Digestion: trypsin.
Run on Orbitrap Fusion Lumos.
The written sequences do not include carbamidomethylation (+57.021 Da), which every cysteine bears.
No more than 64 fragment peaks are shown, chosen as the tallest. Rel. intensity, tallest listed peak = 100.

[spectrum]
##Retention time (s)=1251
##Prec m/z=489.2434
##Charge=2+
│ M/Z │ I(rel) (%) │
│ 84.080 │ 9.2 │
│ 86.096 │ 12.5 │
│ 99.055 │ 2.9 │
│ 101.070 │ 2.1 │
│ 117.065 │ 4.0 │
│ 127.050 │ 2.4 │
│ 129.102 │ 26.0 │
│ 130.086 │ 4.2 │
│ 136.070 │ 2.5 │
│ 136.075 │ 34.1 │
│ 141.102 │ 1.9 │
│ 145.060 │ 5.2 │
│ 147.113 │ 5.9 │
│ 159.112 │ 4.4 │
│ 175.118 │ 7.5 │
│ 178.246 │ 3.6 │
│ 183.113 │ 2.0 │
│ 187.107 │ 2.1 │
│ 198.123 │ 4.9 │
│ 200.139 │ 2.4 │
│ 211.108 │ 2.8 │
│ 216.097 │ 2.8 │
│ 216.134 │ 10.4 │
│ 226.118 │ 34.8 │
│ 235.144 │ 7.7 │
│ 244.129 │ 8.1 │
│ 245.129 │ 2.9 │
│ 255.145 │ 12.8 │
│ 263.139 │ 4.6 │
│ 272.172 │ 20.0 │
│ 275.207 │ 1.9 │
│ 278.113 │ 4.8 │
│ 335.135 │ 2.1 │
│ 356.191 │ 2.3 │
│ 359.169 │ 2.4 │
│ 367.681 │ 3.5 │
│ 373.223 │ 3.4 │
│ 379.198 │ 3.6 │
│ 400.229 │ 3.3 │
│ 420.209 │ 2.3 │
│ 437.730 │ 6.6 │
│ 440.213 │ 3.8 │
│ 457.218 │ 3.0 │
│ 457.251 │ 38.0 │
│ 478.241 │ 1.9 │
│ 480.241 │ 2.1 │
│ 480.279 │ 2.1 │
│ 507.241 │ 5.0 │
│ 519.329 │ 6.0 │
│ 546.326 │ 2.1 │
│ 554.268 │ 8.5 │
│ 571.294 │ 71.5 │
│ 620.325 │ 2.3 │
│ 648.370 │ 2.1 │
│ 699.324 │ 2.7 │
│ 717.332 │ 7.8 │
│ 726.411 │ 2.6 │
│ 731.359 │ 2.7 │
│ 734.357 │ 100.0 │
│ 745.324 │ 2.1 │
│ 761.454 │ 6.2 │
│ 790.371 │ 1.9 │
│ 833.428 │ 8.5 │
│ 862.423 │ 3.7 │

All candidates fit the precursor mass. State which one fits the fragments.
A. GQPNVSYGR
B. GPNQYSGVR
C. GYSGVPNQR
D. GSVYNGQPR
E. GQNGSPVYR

D

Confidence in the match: almost certain, 99%
Identified fragments: imm Q = 101.070, a2 = 117.065, b2-H2O = 127.050, imm Y = 136.075, b2 = 145.060, internal SV-CO = 159.112, y1 = 175.118, internal SV = 187.107, a3 = 216.134, b3-H2O = 226.118, internal VY-CO = 235.144, b3 = 244.129, y2-NH3 = 255.145, internal VY = 263.139, y2 = 272.172, internal YN = 278.113, internal YNG = 335.135, y6-NH3 2+ = 359.169, y6 2+ = 367.681, y3 = 400.229, y4 = 457.251, p-H2O 2+ = 480.241, y5-NH3 = 554.268, y5 = 571.294, y6-NH3 = 717.332, y6 = 734.357, y7 = 833.428